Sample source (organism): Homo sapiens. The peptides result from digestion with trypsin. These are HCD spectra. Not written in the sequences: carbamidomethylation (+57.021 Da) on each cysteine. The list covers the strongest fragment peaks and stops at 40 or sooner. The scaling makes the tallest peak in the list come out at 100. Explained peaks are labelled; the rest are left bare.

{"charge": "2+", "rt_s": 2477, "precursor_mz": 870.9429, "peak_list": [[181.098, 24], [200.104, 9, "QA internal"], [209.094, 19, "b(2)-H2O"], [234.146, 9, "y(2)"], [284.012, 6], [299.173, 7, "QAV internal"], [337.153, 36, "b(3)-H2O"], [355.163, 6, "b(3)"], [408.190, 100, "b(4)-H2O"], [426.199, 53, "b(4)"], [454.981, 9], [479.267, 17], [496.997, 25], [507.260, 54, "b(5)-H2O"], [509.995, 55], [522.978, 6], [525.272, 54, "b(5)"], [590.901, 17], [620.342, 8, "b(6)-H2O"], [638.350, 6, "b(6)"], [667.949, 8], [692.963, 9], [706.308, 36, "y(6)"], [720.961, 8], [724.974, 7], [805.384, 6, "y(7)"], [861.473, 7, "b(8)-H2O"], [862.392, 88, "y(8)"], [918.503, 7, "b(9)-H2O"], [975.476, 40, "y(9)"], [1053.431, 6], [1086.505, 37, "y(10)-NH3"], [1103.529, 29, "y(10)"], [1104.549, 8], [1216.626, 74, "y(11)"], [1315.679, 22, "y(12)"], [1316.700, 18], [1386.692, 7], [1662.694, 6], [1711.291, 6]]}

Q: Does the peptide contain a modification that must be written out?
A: Yes. What should be reported: acetylation on the N-terminus.

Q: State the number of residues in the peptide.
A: The peptide has 16 residues.

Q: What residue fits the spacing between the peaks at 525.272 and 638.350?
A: That is a gap of 113.078, so it matches leucine or isoleucine (L/I) (residue mass 113.084).

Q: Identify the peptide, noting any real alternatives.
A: [+42.0106]-SPQAVLQLGVNNEDSK
Estimated confidence: very strong, 99%

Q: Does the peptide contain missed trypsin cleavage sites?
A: None were missed.

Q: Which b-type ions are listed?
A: b3, b4, b5 and b6.

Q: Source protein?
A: COMM domain-containing protein 10 (COMMD10, Q9Y6G5), residues 155 to 170.